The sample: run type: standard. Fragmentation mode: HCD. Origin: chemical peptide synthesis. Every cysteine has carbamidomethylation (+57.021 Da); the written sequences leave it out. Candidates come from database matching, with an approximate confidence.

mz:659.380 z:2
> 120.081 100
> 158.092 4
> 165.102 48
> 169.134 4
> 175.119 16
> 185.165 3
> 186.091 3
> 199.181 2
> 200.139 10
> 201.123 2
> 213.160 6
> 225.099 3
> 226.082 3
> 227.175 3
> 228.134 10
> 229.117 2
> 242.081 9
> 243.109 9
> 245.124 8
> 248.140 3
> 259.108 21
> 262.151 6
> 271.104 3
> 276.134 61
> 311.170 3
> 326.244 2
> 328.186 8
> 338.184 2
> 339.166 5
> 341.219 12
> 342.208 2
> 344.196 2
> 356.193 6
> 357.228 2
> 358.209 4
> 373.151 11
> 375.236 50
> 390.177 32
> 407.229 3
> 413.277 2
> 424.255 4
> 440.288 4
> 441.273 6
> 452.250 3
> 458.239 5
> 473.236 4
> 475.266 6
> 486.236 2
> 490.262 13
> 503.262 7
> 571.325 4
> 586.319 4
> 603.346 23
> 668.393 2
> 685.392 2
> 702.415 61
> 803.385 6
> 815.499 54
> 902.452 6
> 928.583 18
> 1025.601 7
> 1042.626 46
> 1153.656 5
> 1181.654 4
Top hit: FQNLIVLDLSR - 99%
Share of listed intensity explained: 84%
Bond coverage: 9 of 10
Measured neutral mass: 1316.745 Da
Order taken from the database: F1-Q2
Interpreted peaks: 175.119 [y1]; 262.151 [y2]; 375.236 [y3]; 490.262 [y4]; 603.346 [y5]; 702.415 [y6]; 815.499 [y7]; 928.583 [y8]; 1042.626 [y9]; 276.134 [b2]; 390.177 [b3]; 503.262 [b4]; 158.092 [y1-NH3]; 245.124 [y2-NH3]; 357.228 [y3-H2O]; 358.209 [y3-NH3]; 473.236 [y4-NH3]; 586.319 [y5-NH3]; 685.392 [y6-NH3]; 1025.601 [y9-NH3]; 1153.656 [y10-NH3]; 259.108 [b2-NH3]; 373.151 [b3-NH3]; 486.236 [b4-NH3]; 248.140 [a2]; 475.266 [a4]; 185.165 [int. IV-CO]; 199.181 [int. LI-CO]; 200.139 [int. NL-CO]; 201.123 [int. LS]; 213.160 [int. IV]; 227.175 [int. LI]; 228.134 [int. NL]; 229.117 [int. LD]; 243.109 [int. QN]; 326.244 [int. LIV]; 328.186 [int. VLD]; 341.219 [int. NLI]; 356.193 [int. QNL]; 440.288 [int. NLIV]; 441.273 [int. IVLD]; 120.081 [imm(F)]